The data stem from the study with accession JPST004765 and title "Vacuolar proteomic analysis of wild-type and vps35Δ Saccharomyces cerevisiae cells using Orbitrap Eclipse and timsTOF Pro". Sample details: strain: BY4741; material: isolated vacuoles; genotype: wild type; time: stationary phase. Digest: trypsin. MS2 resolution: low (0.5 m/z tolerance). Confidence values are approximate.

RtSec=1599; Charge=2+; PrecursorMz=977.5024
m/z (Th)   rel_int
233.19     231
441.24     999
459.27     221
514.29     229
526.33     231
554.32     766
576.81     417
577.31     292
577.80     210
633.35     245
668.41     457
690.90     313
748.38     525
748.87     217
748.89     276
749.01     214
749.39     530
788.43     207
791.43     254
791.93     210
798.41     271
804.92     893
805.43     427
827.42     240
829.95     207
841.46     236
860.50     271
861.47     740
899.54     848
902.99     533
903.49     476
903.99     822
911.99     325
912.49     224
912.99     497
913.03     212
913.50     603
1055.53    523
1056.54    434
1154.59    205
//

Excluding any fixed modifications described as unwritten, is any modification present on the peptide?
None.

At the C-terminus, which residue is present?
Residue: leucine or isoleucine (L/I).

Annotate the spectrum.
y2 +TL 233.19, y8 899.54, y15(2+) 860.50, b7 827.42, b9 +DL 1055.53, b10(2+) +P 576.81, b11(2+) +I 633.35, b12(2+) +D 690.90, b13(2+) +D 748.38, b14(2+) +I 804.92, b15(2+) +L 861.47, b16(2+) +T 911.99, y4 or b4-18 459.27, b9 isotope 1056.54

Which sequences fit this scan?
1) SFNQHVNDLPIDDILTL 0.99

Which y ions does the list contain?
y2, y8 and y15.

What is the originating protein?
Repressible alkaline phosphatase (PHO8, P11491), residues 87 to 103.

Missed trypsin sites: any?
No, none.

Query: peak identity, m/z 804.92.
What appears at m/z 804.92 is b14(2+), namely the first 14 residues (SFNQHVNDLPIDDI), charge 2+.